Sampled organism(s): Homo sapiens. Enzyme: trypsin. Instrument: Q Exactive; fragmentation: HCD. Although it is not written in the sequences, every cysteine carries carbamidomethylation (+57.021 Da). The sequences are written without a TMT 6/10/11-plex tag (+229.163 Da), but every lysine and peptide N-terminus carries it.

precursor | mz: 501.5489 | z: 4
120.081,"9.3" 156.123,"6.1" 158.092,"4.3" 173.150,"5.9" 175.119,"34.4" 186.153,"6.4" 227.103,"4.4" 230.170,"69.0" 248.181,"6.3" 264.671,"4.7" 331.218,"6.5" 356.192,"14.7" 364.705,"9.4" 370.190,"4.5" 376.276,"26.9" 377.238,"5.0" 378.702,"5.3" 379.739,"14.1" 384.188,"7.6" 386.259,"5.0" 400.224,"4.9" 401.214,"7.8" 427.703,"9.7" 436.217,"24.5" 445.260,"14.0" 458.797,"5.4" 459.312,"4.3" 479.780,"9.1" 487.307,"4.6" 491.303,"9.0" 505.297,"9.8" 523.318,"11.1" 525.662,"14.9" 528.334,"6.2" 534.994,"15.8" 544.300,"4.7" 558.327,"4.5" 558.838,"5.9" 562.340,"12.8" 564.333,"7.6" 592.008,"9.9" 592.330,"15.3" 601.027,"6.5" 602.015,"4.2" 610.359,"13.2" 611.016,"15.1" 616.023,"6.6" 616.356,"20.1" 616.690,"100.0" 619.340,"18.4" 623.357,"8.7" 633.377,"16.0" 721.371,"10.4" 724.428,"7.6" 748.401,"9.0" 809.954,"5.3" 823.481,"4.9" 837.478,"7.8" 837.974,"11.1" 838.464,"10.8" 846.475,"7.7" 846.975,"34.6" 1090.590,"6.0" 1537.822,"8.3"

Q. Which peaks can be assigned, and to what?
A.
| m/z | ion |
|---|---|
| 175.119 | y_1 |
| 401.214 | y_3 |
| 379.739 | y_4(2+) |
| 479.780 | y_6(2+) |
| 544.300 | y_7(2+) |
| 558.327 | y_10(3+) |
| 331.218 | b_1 |
| 458.797 | b_4(2+) |
| 523.318 | b_5(2+) |
| 558.838 | b_6(2+) |
| 623.357 | b_7(2+) |
| 534.994 | b_8(3+) |
| 610.359 | b_10(3+) |
| 158.092 | y_1-NH3 |
| 384.188 | y_3-NH3 |
| 230.170 | intact tag |

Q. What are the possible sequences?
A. TVKEEAEKPER, probability 99%

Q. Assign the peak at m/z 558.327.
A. The m/z 558.327 peak is y_10(3+), meaning the last 10 residues (VKEEAEKPER), charge 3+.

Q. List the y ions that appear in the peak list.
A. y1, y3, y4, y6, y7 and y10.

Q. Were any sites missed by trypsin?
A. Total missed: 1 (after K3).

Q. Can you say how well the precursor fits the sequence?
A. The error is -0.1 ppm, given a calculated m/z of 501.5490.